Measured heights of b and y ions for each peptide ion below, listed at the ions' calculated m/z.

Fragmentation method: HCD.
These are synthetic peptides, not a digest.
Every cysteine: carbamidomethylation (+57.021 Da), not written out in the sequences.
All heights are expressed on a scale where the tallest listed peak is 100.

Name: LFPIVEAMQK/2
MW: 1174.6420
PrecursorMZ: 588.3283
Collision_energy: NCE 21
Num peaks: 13
147.113 1 y1
261.160 12 b2
358.213 1 b3
406.212 1 y3
458.252 100 y8^2
471.297 1 b4
477.249 1 y4
531.786 3 y9^2
570.365 1 b5
606.292 1 y5
705.360 4 y6
818.444 2 y7
915.497 27 y8

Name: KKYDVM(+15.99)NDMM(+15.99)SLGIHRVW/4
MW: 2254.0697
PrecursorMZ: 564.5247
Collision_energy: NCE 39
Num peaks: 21
129.102 74 b2^2
205.097 45 y1
257.197 13 b2
268.147 6 b4^2
299.166 26 y4^2
304.166 3 y2
317.682 3 b5^2
384.219 11 y6^2
420.261 7 b3
440.761 8 y7^2
460.267 42 y3
484.277 11 y8^2
535.287 19 b4
557.795 8 y9^2
571.254 3 b9^2
597.326 85 y4
634.356 28 b5
710.410 18 y5
767.431 100 y6
880.515 21 y7
967.547 29 y8

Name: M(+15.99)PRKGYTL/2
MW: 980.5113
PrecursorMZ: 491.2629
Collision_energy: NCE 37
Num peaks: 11
132.102 71 y1
233.150 100 y2
375.192 17 b6^2
417.745 13 y7^2
425.716 21 b7^2
529.292 8 b4
581.329 9 y5
586.313 34 b5
737.430 14 y6
749.376 51 b6
834.483 36 y7

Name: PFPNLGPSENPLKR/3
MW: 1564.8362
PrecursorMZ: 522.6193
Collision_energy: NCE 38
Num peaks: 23
175.119 50 y1
245.128 100 b2
257.179 20 y4^2
303.214 16 y2
314.200 5 y5^2
416.298 12 y3
422.238 7 y7^2
456.224 18 b4
470.764 43 y8^2
499.275 55 y9^2
513.351 71 y4
555.817 23 y10^2
612.838 15 y11^2
626.330 6 b6
627.394 34 y5
661.365 29 y12^2
756.436 16 y6
810.414 5 b8
843.468 30 y7
940.521 63 y8
997.543 81 y9
1110.627 28 y10
1224.670 9 y11

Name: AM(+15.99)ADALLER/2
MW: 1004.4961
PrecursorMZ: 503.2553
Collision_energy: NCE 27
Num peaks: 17
175.119 5 y1
219.080 29 b2
290.117 7 b3
301.187 1 y5^2
304.162 5 y2
405.144 4 b4
417.246 10 y3
467.737 12 y8^2
476.181 2 b5
530.330 10 y4
589.265 1 b6
601.367 21 y5
702.349 1 b7
716.394 28 y6
787.431 100 y7
831.392 1 b8
934.466 1 y8

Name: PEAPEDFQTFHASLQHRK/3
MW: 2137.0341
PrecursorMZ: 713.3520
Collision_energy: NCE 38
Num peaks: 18
147.113 16 y1
227.103 100 b2
298.140 33 b3
303.214 6 y2
440.273 9 y3
488.775 8 y8^2
568.331 7 y4
750.397 13 y12^2
768.448 28 y6
807.910 9 y13^2
839.485 40 y7
872.432 12 y14^2
920.958 15 y15^2
956.477 6 y16^2
976.544 38 y8
1123.612 24 y9
1224.660 25 y10
1352.718 10 y11

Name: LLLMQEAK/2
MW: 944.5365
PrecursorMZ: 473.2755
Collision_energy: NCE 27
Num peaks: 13
147.113 2 y1
218.150 4 y2
227.175 36 b2
340.259 4 b3
347.193 3 y3
360.191 5 y6^2
416.733 2 y7^2
471.300 1 b4
475.251 8 y4
606.292 28 y5
719.376 100 y6
728.401 1 b6
832.460 18 y7

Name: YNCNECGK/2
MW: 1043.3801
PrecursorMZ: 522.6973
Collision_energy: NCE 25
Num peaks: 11
147.113 4 y1
204.134 22 y2
278.114 48 b2
364.165 18 y3
384.144 17 y6^2
438.144 9 b3
441.166 21 y7^2
493.208 10 y4
607.250 28 y5
767.281 100 y6
881.324 46 y7

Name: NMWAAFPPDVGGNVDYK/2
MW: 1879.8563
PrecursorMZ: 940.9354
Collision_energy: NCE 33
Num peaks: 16
147.113 30 y1
246.091 17 b2
310.176 10 y2
432.170 30 b3
503.207 23 b4
574.244 16 b5
580.783 12 y11^2
638.314 5 y5
695.336 6 y6
752.357 16 y7
966.453 10 y9
1063.505 17 y10
1160.558 100 y11
1307.627 16 y12
1378.664 7 y13
1449.701 7 y14

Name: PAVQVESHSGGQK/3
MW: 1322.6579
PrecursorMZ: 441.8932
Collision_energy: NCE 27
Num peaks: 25
147.113 30 y1
169.097 100 b2
268.166 31 b3
307.156 14 y6^2
350.672 43 y7^2
389.214 15 y4
396.224 34 b4
415.194 12 y8^2
424.717 11 b8^2
464.728 31 y9^2
468.233 8 b9^2
476.246 57 y5
495.293 13 b5
525.254 18 b11^2
528.757 54 y10^2
578.291 95 y11^2
589.283 17 b12^2
613.305 18 y6
613.810 99 y12^2
624.335 11 b6
700.337 34 y7
711.367 5 b7
829.380 39 y8
928.448 41 y9
1056.507 8 y10

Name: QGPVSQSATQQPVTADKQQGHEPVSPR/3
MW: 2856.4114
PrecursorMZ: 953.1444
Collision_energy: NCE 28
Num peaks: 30
175.119 8 y1
186.087 9 b2
272.172 18 y2
283.140 12 b3
359.204 19 y3
382.208 20 b4
469.241 13 b5
555.325 74 y5
631.834 31 y11^2
684.367 16 y6
724.866 9 y13^2
775.390 13 y14^2
821.426 12 y7
873.450 100 y16^2
878.448 18 y8
937.479 21 y17^2
984.474 10 b10
1001.509 14 y18^2
1006.506 15 y9
1052.032 46 y19^2
1087.533 32 b21^2
1087.551 32 y20^2
1131.067 54 y21^2
1134.565 14 y10
1195.096 21 y22^2
1238.612 45 y23^2
1262.660 12 y11
1336.673 8 y25^2
1549.772 8 y14
1745.893 11 y16